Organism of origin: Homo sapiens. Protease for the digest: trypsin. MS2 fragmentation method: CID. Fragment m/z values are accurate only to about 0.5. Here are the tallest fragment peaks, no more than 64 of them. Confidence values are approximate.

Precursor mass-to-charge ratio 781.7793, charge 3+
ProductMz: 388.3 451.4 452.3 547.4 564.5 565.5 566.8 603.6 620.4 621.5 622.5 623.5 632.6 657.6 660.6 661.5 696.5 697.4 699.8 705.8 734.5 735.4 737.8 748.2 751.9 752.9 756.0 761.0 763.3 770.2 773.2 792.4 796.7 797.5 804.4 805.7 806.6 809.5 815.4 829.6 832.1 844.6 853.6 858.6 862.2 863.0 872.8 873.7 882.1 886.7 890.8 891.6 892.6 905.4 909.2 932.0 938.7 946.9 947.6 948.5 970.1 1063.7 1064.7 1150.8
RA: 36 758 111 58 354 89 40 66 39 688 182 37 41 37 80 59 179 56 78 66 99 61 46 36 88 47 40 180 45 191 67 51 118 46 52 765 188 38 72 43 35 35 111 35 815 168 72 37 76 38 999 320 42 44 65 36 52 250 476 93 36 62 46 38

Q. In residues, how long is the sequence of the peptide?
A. 17 residues.

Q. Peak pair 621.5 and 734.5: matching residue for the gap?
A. The spacing comes out at 113.0. That corresponds to leucine or isoleucine (L/I), residue mass 113.1.

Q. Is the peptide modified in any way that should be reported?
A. Yes, as follows: a TMTpro tag on the N-terminus and a TMTpro tag on K17.

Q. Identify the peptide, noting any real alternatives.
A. [+304.2071]-ELLMNGTSSTAEAIGLK[+304.2071] [high]

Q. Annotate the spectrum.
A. 890.8 = b15++; 862.2 = b14++; 805.7 = y5+ or b13++; 451.4 = y1+; 621.5 = y3+; 564.5 = y2+; 946.9 = b16++ or y16-H2O++; 770.2 = b12++; 622.5 = y3+ isotope; 761.0 = b12-H2O++; 696.5 = b11-H2O++; 796.7 = b13-H2O++; 452.3 = y1+ isotope; 734.5 = y4+; 565.5 = y2+ isotope; 660.6 = b3+; 1063.7 = b7+; 735.4 = y4+ isotope; 1064.7 = b7+ isotope

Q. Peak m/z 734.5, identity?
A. The peak at m/z 734.5 is the ion y4+, which here means the last 4 residues (IGLK), charge 1+.